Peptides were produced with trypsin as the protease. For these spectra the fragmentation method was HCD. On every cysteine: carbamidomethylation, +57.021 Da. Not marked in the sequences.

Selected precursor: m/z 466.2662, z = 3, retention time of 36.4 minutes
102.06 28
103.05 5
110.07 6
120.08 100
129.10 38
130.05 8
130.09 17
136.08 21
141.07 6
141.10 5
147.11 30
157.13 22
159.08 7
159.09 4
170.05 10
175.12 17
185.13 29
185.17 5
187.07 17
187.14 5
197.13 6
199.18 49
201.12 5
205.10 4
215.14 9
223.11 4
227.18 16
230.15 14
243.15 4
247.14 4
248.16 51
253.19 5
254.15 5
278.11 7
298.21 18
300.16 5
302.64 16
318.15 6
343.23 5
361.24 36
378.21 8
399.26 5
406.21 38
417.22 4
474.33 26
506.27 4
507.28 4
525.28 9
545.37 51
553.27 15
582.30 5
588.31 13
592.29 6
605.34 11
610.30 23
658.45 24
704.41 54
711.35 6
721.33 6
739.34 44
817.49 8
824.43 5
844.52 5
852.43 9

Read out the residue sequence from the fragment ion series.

The precursor, m/z 466.2662 with charge state 3+, has neutral mass 1395.777 Da.

y-ion ladder, read starting at the C-terminus, from H2O plus a proton (19.018):
y1 147.11: +128.09 = K
y2 248.16: +101.05 = T
y3 361.24: +113.08 = L/I
y4 474.33: +113.09 = L/I
y5 545.37: +71.04 = A
y6 658.45: +113.08 = L/I
y 844.52: +186.07 = possibly W, or A + D, or E + G (order not shown)
Last y ion to MH+: 552.26 = residues not identified by this step

Beginning at a proton (1.007), read the b ions from the N-terminus:
b 243.15: +242.14 = possibly E + L/I, or K + N (order not shown)
b 406.21: +163.06 = Y
b 553.27: +147.06 = F
b 610.30: +57.03 = G
b 739.34: +129.04 = E
b 852.43: +113.09 = L/I

The steps fix {242.14}YFGELALLTK, where a mass stands for residues that they leave open. Any L could be I.

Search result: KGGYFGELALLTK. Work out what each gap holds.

242.14: KGG, 242.138 by calculation
The whole peptide comes to 1395.776 Da, against 1395.777 measured.

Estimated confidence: 0.99
Marked peaks: 102.06 (imm E) | 120.08 (imm F) | 129.10 (y_1-H2O) | 130.09 (y_1-NH3) | 136.08 (imm Y) | 147.11 (y_1) | 157.13 (int(LA-CO)) | 159.08 (int(GE-CO)) | 185.13 (int(LA)) | 187.07 (int(GE)) | 187.14 (int(LT-CO)) | 197.13 (int(LT-H2O)) | 199.18 (int(LL-CO)) | 205.10 (int(FG)) | 215.14 (int(LT)) | 227.18 (int(LL)) | 230.15 (y_2-H2O) | 243.15 (b_3) | 248.16 (y_2) | 278.11 (int(GGY)) | 298.21 (int(LAL)) | 343.23 (y_3-H2O) | 361.24 (y_3) | 378.21 (a_4) | 399.26 (int(ALLT)) | 406.21 (b_4) | 474.33 (y_4) | 525.28 (a_5) | 545.37 (y_5) | 553.27 (b_5) | 582.30 (a_6) | 592.29 (b_6-H2O) | 610.30 (b_6) | 658.45 (y_6) | 711.35 (a_7) | 721.33 (b_7-H2O) | 739.34 (b_7) | 824.43 (a_8) | 844.52 (y_8) | 852.43 (b_8)